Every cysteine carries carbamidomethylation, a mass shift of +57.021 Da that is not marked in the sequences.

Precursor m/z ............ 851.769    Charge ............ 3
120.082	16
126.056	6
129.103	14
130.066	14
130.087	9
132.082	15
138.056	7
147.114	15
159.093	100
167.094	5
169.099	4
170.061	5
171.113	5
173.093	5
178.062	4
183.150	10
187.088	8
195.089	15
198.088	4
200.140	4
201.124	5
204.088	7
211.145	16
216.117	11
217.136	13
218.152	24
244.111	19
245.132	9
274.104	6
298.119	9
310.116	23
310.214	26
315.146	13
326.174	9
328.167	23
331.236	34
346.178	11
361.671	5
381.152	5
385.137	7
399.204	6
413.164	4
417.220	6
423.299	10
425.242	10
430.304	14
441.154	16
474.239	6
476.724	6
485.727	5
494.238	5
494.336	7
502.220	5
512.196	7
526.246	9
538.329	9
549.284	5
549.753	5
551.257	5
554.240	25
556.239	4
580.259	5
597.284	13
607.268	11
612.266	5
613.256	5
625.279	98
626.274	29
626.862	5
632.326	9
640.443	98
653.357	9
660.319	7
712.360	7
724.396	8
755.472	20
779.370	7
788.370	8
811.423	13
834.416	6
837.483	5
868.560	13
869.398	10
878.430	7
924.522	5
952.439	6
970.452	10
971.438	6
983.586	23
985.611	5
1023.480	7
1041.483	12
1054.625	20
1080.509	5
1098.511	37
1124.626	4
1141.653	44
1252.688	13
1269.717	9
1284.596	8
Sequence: GHDMLAPFTAGWQSADLDPLVIAK
Certainty: 99%
PTMs: none | Elemental formula: C116H177N29O34S | Theoretical neutral mass: 2552.2733 Da | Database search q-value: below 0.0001 | Residues whose order the peaks leave open: G1-H2, P19-L20
Fragment matches: y1 at 147.11 | y2 at 218.15 | y3 at 331.24 | y4 at 430.30 | y6 at 640.44 | y7 at 755.47 | y8 at 868.56 | y9 at 983.59 | y10 at 1054.63 | y11 at 1141.65 | y12 at 1269.72 | b2 at 195.09 | b3 at 310.12 | b4 at 441.15 | b5 at 554.24 | b6 at 625.28 | b7²⁺ at 361.67 | b8 at 869.40 | b9 at 970.45 | b9²⁺ at 485.73 | b10 at 1041.48 | b11 at 1098.51 | b11²⁺ at 549.75 | b12 at 1284.60 | y1-H2O at 129.10 | y1-NH3 at 130.09 | y2-H2O at 200.14 | y2-NH3 at 201.12 | y11-NH3 at 1124.63 | y12-NH3 at 1252.69 | b6-H2O at 607.27 | b9-H2O at 952.44 | b9-H2O²⁺ at 476.72 | b10-H2O at 1023.48 | b11-H2O at 1080.51 | a2 at 167.09 | a4 at 413.16 | a5 at 526.25 | a6 at 597.28 | AP internal at 169.10 | TA internal at 173.09 | PL-CO internal at 183.15 | PL internal at 211.15 | ML-CO internal at 217.14 | GW internal at 244.11 | ML internal at 245.13 | SAD internal at 274.10 | PLV internal at 310.21 | WQ internal at 315.15 | LDP internal at 326.17 | PFT-H2O internal at 328.17 | PFT internal at 346.18 | PLVI internal at 423.30 | DPLV internal at 425.24 | PFTAG internal at 474.24 | PLVIA internal at 494.34 | PFTAGW internal at 660.32 | immonium F at 120.08 | immonium W at 159.09

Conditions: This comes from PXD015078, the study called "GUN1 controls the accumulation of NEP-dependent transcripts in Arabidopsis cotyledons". The specimen is from Arabidopsis thaliana. Sample conditions: strain: Col-0; genotype: wild type; material: seedlings (cotyledons); treatment: lincomycin; time: 6 days after sowing; extract: soluble protein fraction. Proteolysis: trypsin. Tandem mass spectra were obtained on Q Exactive.